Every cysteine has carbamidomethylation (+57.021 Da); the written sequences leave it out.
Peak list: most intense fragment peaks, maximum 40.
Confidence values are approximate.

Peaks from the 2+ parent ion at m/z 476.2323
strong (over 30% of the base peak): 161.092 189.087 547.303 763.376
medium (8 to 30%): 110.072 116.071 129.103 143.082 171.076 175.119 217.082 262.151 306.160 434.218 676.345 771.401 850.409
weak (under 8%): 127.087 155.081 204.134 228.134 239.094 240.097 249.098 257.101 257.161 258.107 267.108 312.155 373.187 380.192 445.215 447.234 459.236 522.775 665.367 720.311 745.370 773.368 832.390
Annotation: 175.119: y1 +R, 306.160: y2 +M, 434.218: y3 +Q, 547.303: y4 +L, 676.345: y5 +E, 763.376: y6 +S, 850.409: y7 +S, 189.087: b2 +TS, 745.370: y6-H2O, 373.187: y6-H2O++, 171.076: b2-H2O, 258.107: b3-H2O, 161.092: a2, 217.082: int(SE)
Candidate peptides:
* TSSELQMR, probability 99%
Modified residues: none
Error: +1.0 ppm
Matched intensity: 69%
Bond coverage: 7 of 7
From protein: Sperm acrosome membrane-associated protein 1 (SPACA1, Q9HBV2)
Position in protein: 201-208
Taxon: Homo sapiens

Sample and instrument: The sample was taken from Homo sapiens. Fragmentation was carried out by HCD.